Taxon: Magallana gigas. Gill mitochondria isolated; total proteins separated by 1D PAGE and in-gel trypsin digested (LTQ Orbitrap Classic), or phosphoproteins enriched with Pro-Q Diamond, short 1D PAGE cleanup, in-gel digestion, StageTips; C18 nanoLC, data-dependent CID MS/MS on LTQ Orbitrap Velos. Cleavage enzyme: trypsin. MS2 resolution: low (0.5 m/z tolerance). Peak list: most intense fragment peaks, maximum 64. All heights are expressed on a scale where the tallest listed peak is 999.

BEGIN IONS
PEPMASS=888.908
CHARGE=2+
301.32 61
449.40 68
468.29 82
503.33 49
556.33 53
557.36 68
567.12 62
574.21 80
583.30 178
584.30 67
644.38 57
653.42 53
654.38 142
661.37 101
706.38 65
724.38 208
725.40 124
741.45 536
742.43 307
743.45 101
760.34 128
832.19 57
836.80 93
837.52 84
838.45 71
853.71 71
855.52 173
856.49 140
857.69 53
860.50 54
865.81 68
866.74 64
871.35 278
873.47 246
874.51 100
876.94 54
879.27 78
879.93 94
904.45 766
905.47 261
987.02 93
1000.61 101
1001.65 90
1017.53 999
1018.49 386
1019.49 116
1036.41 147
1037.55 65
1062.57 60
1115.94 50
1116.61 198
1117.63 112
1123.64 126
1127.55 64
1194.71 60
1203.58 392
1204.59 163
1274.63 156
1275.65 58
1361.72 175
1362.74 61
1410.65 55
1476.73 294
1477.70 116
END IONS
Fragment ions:
- 468.29: y4
- 583.30: y5 +D
- 654.38: y6 +A
- 741.45: y7 +S
- 904.45: y8 +Y
- 1017.53: y9 +I
- 1116.61: y10 +V
- 1203.58: y11 +S
- 1274.63: y12 +A
- 1361.72: y13 +S
- 1476.73: y14 +D
- 832.19: y15^2 +W
- 301.32: b2 +NW
- 503.33: b4 +DS
- 574.21: b5 +A
- 661.37: b6 +S
- 760.34: b7 +V
- 873.47: b8 +I
- 1036.41: b9 +Y
- 1123.64: b10 +S
- 1194.71: b11 +A
- 1410.65: b13 +DT
- 724.38: y7-NH3
- 556.33: b5-H2O
- 557.36: b5-NH3
- 644.38: b6-NH3
- 855.52: b8-H2O
- 879.93: parent-H2O^2
- 584.30: y5+i
- 725.40: y7-NH3+i
- 742.43: y7+i
- 874.51: b8+i
- 905.47: y8+i
- 1018.49: y9+i
- 1037.55: b9+i
- 1117.63: y10+i
- 1204.59: y11+i
- 1275.65: y12+i
- 1362.74: y13+i
- 1477.70: y14+i
Candidate peptides:
* NWDSASVIYSADTYGK [confident, 99%]
Backbone bonds with an ion: 13 of 15 | Source protein: G-protein coupled receptors family 3 profile domain-containing protein (A0A8W8K829) | Location: 184-199 | Taxon: Magallana gigas